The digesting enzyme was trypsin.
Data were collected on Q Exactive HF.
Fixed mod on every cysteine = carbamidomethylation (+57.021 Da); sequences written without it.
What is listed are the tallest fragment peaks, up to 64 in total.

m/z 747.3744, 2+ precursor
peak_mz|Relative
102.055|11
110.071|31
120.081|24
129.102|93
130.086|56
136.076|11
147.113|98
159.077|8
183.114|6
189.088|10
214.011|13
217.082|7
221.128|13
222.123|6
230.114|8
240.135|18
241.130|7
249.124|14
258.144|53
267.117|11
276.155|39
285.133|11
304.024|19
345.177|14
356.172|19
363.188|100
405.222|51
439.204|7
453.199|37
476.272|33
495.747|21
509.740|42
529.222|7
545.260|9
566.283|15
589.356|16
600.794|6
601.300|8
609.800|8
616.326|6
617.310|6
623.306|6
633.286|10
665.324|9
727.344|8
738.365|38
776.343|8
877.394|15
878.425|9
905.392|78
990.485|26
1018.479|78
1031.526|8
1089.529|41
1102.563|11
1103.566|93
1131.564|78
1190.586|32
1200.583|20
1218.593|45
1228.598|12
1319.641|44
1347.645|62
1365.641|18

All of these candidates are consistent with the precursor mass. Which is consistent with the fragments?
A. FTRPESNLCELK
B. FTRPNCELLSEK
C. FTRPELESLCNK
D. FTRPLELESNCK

Best fit: B
Matched fragment ions of the b and y series: 7 for A, 22 for B, 8 for C and 7 for D.

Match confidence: 99%
Peak assignments: 147.113 (y1); 276.155 (y2); 363.188 (y3); 476.272 (y4); 589.356 (y5); 878.425 (y7); 1089.529 (y9); 545.260 (y9++); 623.306 (y10++); 249.124 (b2); 405.222 (b3); 616.326 (b5); 776.343 (b6); 905.392 (b7); 453.199 (b7++); 1018.479 (b8); 509.740 (b8++); 1131.564 (b9); 566.283 (b9++); 1218.593 (b10); 609.800 (b10++); 1347.645 (b11); 129.102 (y1-H2O); 130.086 (y1-NH3); 258.144 (y2-H2O); 345.177 (y3-H2O); 1228.598 (y10-NH3); 1200.583 (b10-H2O); 600.794 (b10-H2O++); 665.324 (b11-H2O++); 221.128 (a2); 877.394 (a7); 990.485 (a8); 1103.566 (a9); 1319.641 (a11); 738.365 (prec-H2O++); 189.088 (internal SE-CO); 217.082 (internal SE); 727.344 (internal PNCELL); 102.055 (imm(E)); 120.081 (imm(F)); 601.300 (b10-H2O++ iso1)